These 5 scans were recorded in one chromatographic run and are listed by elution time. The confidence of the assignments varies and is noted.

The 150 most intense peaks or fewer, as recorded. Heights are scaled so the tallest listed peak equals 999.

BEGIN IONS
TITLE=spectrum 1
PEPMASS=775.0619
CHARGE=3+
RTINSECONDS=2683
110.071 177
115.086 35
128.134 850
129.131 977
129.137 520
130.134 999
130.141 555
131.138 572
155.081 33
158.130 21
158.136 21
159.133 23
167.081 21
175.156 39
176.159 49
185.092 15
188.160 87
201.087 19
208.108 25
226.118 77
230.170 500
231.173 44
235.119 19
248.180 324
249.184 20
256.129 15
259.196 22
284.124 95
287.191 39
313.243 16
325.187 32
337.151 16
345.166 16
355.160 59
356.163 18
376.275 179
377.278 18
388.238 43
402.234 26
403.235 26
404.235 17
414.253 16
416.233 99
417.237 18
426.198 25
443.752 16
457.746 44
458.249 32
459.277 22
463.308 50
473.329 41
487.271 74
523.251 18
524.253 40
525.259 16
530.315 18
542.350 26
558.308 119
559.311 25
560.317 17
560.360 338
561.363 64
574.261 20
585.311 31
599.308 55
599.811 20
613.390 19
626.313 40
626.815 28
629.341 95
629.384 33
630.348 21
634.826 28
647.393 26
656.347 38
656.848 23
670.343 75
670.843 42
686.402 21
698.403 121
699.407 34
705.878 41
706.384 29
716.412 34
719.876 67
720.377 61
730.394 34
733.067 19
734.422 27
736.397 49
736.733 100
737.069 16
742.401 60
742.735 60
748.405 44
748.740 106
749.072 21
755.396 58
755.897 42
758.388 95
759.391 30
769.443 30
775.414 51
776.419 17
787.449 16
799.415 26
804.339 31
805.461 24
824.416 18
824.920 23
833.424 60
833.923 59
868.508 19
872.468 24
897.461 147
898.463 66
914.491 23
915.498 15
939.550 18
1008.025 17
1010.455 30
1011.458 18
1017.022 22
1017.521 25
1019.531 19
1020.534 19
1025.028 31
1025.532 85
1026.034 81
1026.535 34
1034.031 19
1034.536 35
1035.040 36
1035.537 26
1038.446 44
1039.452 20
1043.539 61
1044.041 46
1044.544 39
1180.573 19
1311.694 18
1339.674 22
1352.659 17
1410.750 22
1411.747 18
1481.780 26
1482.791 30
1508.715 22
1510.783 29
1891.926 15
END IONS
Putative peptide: [TMT6plex]-GEAAAERPGEAAVAS[Phospho]SPSK[TMT6plex]
Confidence in the match: 65%
Competing matches: [TMT6plex]-GEAAAERPGEAAVASS[Phospho]PSK[TMT6plex], probability 35%
Same sequence; the site is what is uncertain.
Neutral mass: 2322.164 Da
Matched peaks (top candidate):
| m/z | ion |
|---|---|
| 130.13 | reporter ion |
| 129.13 | reporter ion |
| 128.13 | reporter ion |
| 131.14 | reporter ion |
| 130.14 | reporter ion |
| 129.14 | reporter ion |
| 230.17 | whole tag |
| 560.36 | y3 |
| 376.28 | y1 |
| 897.46 | b7-NH3 |
| 558.31 | b4 |
| 416.23 | b2 |
| 629.34 | b5 |
| 284.12 | int. PGE |
| 758.39 | b6 |
| 670.34 | b12^2+ |
| 487.27 | b3 |
| 719.88 | b13^2+ |
| 898.46 | b7-NH3 isotope |
| 561.36 | y3 isotope |
| 720.38 | b13^2+ isotope |
| 833.42 | b16-H3PO4^2+ |
| 742.74 | prec-H3PO4^3+ isotope |
| 742.40 | prec-H3PO4^3+ |
| 355.16 | int. PGEA |
| 833.92 | b16-H3PO4^2+ isotope |
| 755.40 | b14^2+ |
| 599.31 | b10^2+ |
| 463.31 | y2 |
| 457.75 | b7^2+ |
| 231.17 | whole tag isotope |
| 388.24 | a2 |
| 755.90 | b14^2+ isotope |
| 670.84 | b12^2+ isotope |
| 626.31 | b11-NH3^2+ |
| 287.19 | b1 |
| 716.41 | y5-H3PO4 |
| 730.39 | a6 |
| 629.38 | y4-H2O |
| 458.25 | b7^2+ isotope |
| 759.39 | b6 isotope |
| 626.82 | b11-NH3^2+ isotope |
| 634.83 | b11^2+ |
| 647.39 | y4 |
| 542.35 | y3-H2O |
| 559.31 | b4 isotope |
| 426.20 | int. PGEAA |
| 914.49 | b7 |
| 459.28 | a3 |
| 259.20 | a1 |
| 1339.67 | b12 |
| 630.35 | b5 isotope |
| 599.81 | b10^2+ isotope |
| 1180.57 | b10-NH3 |
| 377.28 | y1 isotope |
| 530.32 | a4 |
| 356.16 | int. PGEA isotope |
| 417.24 | b2 isotope |
| 560.32 | b4 2nd isotope |
| 787.45 | y6-H3PO4 |
| 915.50 | b7 isotope |

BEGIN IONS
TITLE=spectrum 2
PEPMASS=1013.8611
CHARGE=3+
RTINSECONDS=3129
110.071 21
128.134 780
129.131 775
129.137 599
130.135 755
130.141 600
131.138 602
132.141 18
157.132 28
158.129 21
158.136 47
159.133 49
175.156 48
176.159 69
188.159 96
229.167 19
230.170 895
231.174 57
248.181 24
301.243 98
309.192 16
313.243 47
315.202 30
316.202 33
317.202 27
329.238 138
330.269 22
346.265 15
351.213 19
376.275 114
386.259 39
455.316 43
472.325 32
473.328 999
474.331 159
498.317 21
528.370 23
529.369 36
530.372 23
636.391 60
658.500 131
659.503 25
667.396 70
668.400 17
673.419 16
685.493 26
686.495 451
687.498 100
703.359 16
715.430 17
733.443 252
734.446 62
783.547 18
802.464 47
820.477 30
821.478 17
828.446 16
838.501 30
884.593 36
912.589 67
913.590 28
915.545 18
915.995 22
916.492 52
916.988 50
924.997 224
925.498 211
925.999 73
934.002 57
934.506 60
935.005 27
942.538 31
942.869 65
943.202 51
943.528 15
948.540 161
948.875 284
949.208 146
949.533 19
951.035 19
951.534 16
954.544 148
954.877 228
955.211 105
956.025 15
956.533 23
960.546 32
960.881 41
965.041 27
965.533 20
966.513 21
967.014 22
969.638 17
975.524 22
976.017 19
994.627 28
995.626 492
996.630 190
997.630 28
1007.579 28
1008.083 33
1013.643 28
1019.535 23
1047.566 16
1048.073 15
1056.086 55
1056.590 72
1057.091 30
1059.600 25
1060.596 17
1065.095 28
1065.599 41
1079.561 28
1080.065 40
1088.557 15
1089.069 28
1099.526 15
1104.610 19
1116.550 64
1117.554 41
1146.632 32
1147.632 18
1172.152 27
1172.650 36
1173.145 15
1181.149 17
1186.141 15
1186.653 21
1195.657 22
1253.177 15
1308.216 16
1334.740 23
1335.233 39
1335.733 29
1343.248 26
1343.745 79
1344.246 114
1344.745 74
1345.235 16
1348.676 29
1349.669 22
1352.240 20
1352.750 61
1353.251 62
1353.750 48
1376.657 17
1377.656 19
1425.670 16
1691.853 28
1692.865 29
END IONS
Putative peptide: [TMT6plex]-VK[TMT6plex]PET[Phospho]PPRQSHSGSIS[Phospho]PYPK[TMT6plex]
Confidence in the match: 80%
Competing matches: [TMT6plex]-VK[TMT6plex]PET[Phospho]PPRQSHSGS[Phospho]ISPYPK[TMT6plex], probability 5%; [TMT6plex]-VK[TMT6plex]PET[Phospho]PPRQS[Phospho]HSGSISPYPK[TMT6plex], probability 5%
Same sequence; the site is what is uncertain.
Neutral mass: 3038.561 Da
Matched peaks (top candidate):
| m/z | ion |
|---|---|
| 473.33 | y2 |
| 230.17 | whole tag |
| 128.13 | reporter ion |
| 129.13 | reporter ion |
| 130.14 | reporter ion |
| 131.14 | reporter ion |
| 130.14 | reporter ion |
| 129.14 | reporter ion |
| 995.63 | b5-H3PO4 |
| 686.50 | b2 |
| 733.44 | y4 |
| 925.00 | y15-H3PO4^2+ |
| 925.50 | y15-H3PO4^2+ isotope |
| 996.63 | b5-H3PO4 isotope |
| 474.33 | y2 isotope |
| 329.24 | b1 |
| 658.50 | a2 |
| 376.28 | y1 |
| 687.50 | b2 isotope |
| 301.24 | a1 |
| 926.00 | y15-H3PO4^2+ 2nd isotope |
| 912.59 | b4 |
| 734.45 | y4 isotope |
| 636.39 | y3 |
| 231.17 | whole tag isotope |
| 802.46 | y5-H3PO4 |
| 455.32 | y2-H2O |
| 884.59 | a4 |
| 1146.63 | y9-H3PO4 |
| 997.63 | b5-H3PO4 2nd isotope |
| 913.59 | b4 isotope |
| 965.04 | b14-H3PO4^2+ |
| 659.50 | a2 isotope |
| 1059.60 | y8-H3PO4 |
| 498.32 | b5-H3PO4^2+ |
| 110.07 | imm(H) |
| 351.21 | int. PPR |
| 132.14 | reporter ion isotope |
| 915.55 | y6-H3PO4 |
| 783.55 | b3 |
| 1147.63 | y9-H3PO4 isotope |
| 1060.60 | y8-H3PO4 isotope |
| 715.43 | y4-H2O |
| 673.42 | b8-H3PO4^2+ |
| 703.36 | int. PPRQSH |

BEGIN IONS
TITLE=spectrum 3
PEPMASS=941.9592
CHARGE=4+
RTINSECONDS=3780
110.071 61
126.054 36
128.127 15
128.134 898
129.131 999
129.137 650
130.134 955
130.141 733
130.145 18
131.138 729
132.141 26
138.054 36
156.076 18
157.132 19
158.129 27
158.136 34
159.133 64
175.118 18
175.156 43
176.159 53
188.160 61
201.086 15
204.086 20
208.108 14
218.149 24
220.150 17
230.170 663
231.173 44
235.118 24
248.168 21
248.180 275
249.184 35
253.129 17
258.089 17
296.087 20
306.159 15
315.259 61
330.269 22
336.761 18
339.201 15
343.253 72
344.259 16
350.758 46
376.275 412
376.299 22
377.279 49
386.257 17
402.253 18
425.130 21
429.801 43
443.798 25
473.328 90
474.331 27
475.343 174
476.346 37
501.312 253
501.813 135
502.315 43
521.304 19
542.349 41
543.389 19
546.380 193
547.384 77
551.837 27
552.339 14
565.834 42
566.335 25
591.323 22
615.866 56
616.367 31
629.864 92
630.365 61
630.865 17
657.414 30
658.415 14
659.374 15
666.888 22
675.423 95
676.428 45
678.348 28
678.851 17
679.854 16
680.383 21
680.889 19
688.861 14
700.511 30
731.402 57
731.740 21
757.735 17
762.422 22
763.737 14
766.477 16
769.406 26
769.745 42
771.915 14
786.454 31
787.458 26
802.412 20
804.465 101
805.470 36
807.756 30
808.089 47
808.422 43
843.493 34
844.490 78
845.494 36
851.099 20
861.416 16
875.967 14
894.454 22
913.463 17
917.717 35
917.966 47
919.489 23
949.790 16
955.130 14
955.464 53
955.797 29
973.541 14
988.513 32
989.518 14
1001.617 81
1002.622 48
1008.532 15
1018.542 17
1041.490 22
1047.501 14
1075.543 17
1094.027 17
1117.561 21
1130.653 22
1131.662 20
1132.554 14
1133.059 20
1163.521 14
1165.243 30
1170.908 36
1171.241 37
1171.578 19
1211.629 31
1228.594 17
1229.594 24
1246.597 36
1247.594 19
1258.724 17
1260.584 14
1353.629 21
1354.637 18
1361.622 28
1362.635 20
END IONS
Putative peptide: [TMT6plex]-IK[TMT6plex]WDEQTSNTK[TMT6plex]GDDDEES[Phospho]DEEAVK[TMT6plex]
Confidence in the match: 95%
Chemical formula: C145[13C]16H255N34[15N]4O62P
Precursor mass error: -1.3 ppm
Cleavages seen: 15 of 23
Neutral mass: 3763.808 Da
Matched peaks:
| m/z | ion |
|---|---|
| 129.13 | reporter ion |
| 130.13 | reporter ion |
| 128.13 | reporter ion |
| 130.14 | reporter ion |
| 131.14 | reporter ion |
| 230.17 | whole tag |
| 129.14 | reporter ion |
| 376.28 | y1 |
| 501.31 | b4^2+ |
| 546.38 | y3 |
| 475.34 | y2 |
| 501.81 | b4^2+ isotope |
| 804.47 | y5 |
| 675.42 | y4 |
| 629.86 | b6^2+ |
| 1001.62 | b4 |
| 547.38 | y3 isotope |
| 343.25 | b1 |
| 315.26 | a1 |
| 630.37 | b6^2+ isotope |
| 377.28 | y1 isotope |
| 1002.62 | b4 isotope |
| 808.09 | b15^3+ isotope |
| 350.76 | b2^2+ |
| 676.43 | y4 isotope |
| 231.17 | whole tag isotope |
| 502.32 | b4^2+ 2nd isotope |
| 808.42 | b15^3+ 2nd isotope |
| 769.75 | b14^3+ isotope |
| 565.83 | b5^2+ |
| 476.35 | y2 isotope |
| 1246.60 | y9-H3PO4 |
| 805.47 | y5 isotope |
| 988.51 | y7-H3PO4 |
| 786.45 | y5-H2O |
| 807.76 | b15^3+ |
| 657.41 | y4-H2O |
| 700.51 | b2 |
| 1361.62 | y10-H3PO4 |
| 787.46 | y5-H2O isotope |
| 769.41 | b14^3+ |
| 132.14 | reporter ion isotope |
| 443.80 | b3^2+ |
| 566.34 | b5^2+ isotope |
| 919.49 | y6 |
| 1130.65 | b5 |
| 1117.56 | y8-H3PO4 |
| 680.38 | b7^2+ |
| 1362.64 | y10-H3PO4 isotope |
| 1131.66 | b5 isotope |
| 680.89 | b7^2+ isotope |
| 1247.59 | y9-H3PO4 isotope |
| 130.15 | reporter ion |
| 1258.72 | b6 |
| 630.87 | b6^2+ 2nd isotope |
| 344.26 | b1 isotope |
| 128.13 | reporter ion |
| 659.37 | int. K[TMT6plex]WD |
| 201.09 | int. EA |
| 658.42 | y4-H2O isotope |
| 771.92 | b9-H2O^2+ |
| 989.52 | y7-H3PO4 isotope |

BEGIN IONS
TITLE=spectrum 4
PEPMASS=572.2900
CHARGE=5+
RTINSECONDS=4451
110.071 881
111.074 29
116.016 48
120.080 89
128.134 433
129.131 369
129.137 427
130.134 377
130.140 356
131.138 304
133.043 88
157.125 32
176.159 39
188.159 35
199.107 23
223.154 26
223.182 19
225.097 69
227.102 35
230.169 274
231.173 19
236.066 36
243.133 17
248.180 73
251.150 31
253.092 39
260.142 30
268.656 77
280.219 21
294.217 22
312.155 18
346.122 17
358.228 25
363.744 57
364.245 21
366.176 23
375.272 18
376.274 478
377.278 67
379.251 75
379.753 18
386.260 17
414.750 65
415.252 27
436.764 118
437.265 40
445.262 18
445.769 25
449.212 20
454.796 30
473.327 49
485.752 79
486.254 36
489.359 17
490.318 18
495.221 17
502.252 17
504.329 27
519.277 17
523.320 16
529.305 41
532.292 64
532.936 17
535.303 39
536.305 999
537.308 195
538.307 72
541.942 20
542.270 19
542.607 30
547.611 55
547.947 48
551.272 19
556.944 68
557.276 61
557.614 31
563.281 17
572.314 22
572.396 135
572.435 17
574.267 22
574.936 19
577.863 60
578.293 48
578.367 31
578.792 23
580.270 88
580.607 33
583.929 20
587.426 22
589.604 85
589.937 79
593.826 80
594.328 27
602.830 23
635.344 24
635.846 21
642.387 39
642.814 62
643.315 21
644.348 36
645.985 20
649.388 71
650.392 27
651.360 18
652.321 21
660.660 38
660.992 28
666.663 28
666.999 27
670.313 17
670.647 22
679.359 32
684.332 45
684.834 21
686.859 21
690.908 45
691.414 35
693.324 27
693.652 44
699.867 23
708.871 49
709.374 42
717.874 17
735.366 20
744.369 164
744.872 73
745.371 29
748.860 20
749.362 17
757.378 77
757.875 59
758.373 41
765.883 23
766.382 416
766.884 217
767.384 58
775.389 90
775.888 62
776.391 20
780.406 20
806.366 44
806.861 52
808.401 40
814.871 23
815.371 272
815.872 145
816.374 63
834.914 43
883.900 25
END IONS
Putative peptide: [TMT6plex]-K[TMT6plex]TS[Phospho]DANETEDHLESLIC[Carbamidomethyl]K[TMT6plex]
Confidence in the match: 65%
Competing matches: [TMT6plex]-K[TMT6plex]T[Phospho]SDANETEDHLESLIC[Carbamidomethyl]K[TMT6plex], probability 35%
Same sequence; the site is what is uncertain.
Neutral mass: 2856.414 Da
Matched peaks (top candidate):
| m/z | ion |
|---|---|
| 536.31 | y2 |
| 110.07 | imm(H) |
| 376.27 | y1 |
| 128.13 | reporter ion |
| 129.14 | reporter ion |
| 766.38 | b10-H3PO4^2+ |
| 130.13 | reporter ion |
| 129.13 | reporter ion |
| 130.14 | reporter ion |
| 131.14 | reporter ion |
| 230.17 | whole tag |
| 815.37 | b10^2+ |
| 766.88 | b10-H3PO4^2+ isotope |
| 537.31 | y2 isotope |
| 815.87 | b10^2+ isotope |
| 436.76 | b4-H3PO4^2+ |
| 133.04 | imm(C(cam)) |
| 589.60 | b11^3+ |
| 593.83 | b7-H3PO4^2+ |
| 485.75 | b4^2+ |
| 589.94 | b11^3+ isotope |
| 268.66 | y2^2+ |
| 379.25 | b3-H3PO4^2+ |
| 538.31 | y2 2nd isotope |
| 649.39 | y3 |
| 225.10 | int. DH-CO |
| 377.28 | y1 isotope |
| 816.37 | b10^2+ 2nd isotope |
| 642.81 | b7^2+ |
| 767.38 | b10-H3PO4^2+ 2nd isotope |
| 806.86 | b10-NH3^2+ |
| 708.87 | b9-H3PO4^2+ |
| 578.29 | b6^2+ |
| 684.33 | b8-H2O^2+ |
| 806.37 | b10-H2O^2+ |
| 834.91 | b11-H3PO4^2+ |
| 709.37 | b9-H3PO4^2+ isotope |
| 529.31 | b6-H3PO4^2+ |
| 437.27 | b4-H3PO4^2+ isotope |
| 253.09 | int. DH |
| 486.25 | b4^2+ isotope |
| 644.35 | b8-H3PO4^2+ |
| 251.15 | int. HL |
| 260.14 | y2-NH3^2+ |
| 111.07 | imm(H) isotope |
| 650.39 | y3 isotope |
| 594.33 | b7-H3PO4^2+ isotope |
| 223.15 | int. HL-CO |
| 883.90 | b11^2+ |
| 578.79 | b6^2+ isotope |
| 366.18 | int. DHL |
| 294.22 | b1^2+ |
| 670.65 | b13^3+ isotope |
| 587.43 | b1 |
| 643.32 | b7^2+ isotope |
| 684.83 | b8-H2O^2+ isotope |
| 748.86 | b9-H2O^2+ |
| 231.17 | whole tag isotope |
| 379.75 | b3-H3PO4^2+ isotope |
| 519.28 | y2-NH3 |
| 243.13 | int. LE |
| 749.36 | b9-H2O^2+ isotope |
| 670.31 | b13^3+ |
| 495.22 | int. EDHL |
| 346.12 | int. TED |

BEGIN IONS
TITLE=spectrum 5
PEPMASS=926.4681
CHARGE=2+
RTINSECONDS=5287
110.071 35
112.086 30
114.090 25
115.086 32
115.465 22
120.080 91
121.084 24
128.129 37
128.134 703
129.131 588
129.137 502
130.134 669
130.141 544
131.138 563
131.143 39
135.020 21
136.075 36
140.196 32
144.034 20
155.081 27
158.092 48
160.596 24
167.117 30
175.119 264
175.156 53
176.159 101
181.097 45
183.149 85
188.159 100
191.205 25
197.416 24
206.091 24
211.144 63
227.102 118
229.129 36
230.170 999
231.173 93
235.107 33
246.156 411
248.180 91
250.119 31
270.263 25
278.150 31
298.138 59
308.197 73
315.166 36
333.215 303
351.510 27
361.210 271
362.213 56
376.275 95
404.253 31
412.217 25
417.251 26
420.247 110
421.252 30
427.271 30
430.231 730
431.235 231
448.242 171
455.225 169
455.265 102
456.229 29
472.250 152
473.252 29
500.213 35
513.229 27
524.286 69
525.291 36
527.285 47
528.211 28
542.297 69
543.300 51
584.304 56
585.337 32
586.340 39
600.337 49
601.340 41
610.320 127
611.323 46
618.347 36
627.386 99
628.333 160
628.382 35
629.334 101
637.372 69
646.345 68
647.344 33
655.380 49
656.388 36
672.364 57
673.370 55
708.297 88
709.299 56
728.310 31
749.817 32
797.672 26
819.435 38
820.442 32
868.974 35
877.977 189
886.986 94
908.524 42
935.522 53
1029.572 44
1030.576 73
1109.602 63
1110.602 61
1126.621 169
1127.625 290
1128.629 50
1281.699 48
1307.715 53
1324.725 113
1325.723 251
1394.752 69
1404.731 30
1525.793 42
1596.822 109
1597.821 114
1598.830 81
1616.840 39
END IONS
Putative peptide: [TMT6plex]-MS[Phospho]PTPPLFSLPEAR
Confidence in the match: 99%
Chemical formula: C78[13C]4H132N18[15N]O25PS
Precursor mass error: +0.6 ppm
Cleavages seen: 10 of 13
Neutral mass: 1850.922 Da
Matched peaks:
| m/z | ion |
|---|---|
| 230.17 | whole tag |
| 430.23 | b2-H3PO4 |
| 128.13 | reporter ion |
| 130.13 | reporter ion |
| 129.13 | reporter ion |
| 131.14 | reporter ion |
| 130.14 | reporter ion |
| 129.14 | reporter ion |
| 246.16 | y2 |
| 333.22 | a1 |
| 361.21 | b1 |
| 175.12 | y1 |
| 431.24 | b2-H3PO4 isotope |
| 1126.62 | y10 |
| 455.23 | y4-NH3 |
| 628.33 | b4-H3PO4 |
| 472.25 | y4 |
| 227.10 | int. PE |
| 1324.73 | y12 |
| 455.27 | int. PPLF |
| 629.33 | b4-H3PO4 isotope |
| 231.17 | whole tag isotope |
| 120.08 | imm(F) |
| 708.30 | b4-H2O |
| 183.15 | int. PL-CO |
| 308.20 | int. PPL |
| 542.30 | int. PPLFS |
| 1109.60 | y10-NH3 |
| 211.14 | int. PL |
| 1110.60 | y10-NH3 isotope |
| 298.14 | int. PEA |
| 672.36 | y6 |
| 362.21 | b1 isotope |
| 709.30 | b4-H2O isotope |
| 935.52 | b7-H3PO4 |
| 543.30 | int. PPLFS isotope |
| 655.38 | int. PPLFSL |
| 158.09 | y1-NH3 |
| 527.29 | b3-H3PO4 |
| 1029.57 | y9 |
| 131.14 | reporter ion |
| 819.44 | y7 |
| 128.13 | reporter ion |
| 229.13 | y2-NH3 |
| 656.39 | int. PPLFSL isotope |
| 500.21 | a2 |
| 235.11 | int. FS |
| 820.44 | y7 isotope |
| 585.34 | y5 |
| 112.09 | imm(R-NH3) |
| 473.25 | y4 isotope |
| 456.23 | y4-NH3 isotope |
| 528.21 | b2 |
| 121.08 | imm(F) isotope |

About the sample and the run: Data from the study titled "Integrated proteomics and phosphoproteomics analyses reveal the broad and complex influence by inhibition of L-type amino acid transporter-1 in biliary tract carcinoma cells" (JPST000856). Sample organism: Homo sapiens. The sample: strain: KKU-213; material: biliary tract cancer cells; extract: IMAC phosphopeptide enrichment. Proteins were subjected to digestion with trypsin. Run on Q Exactive.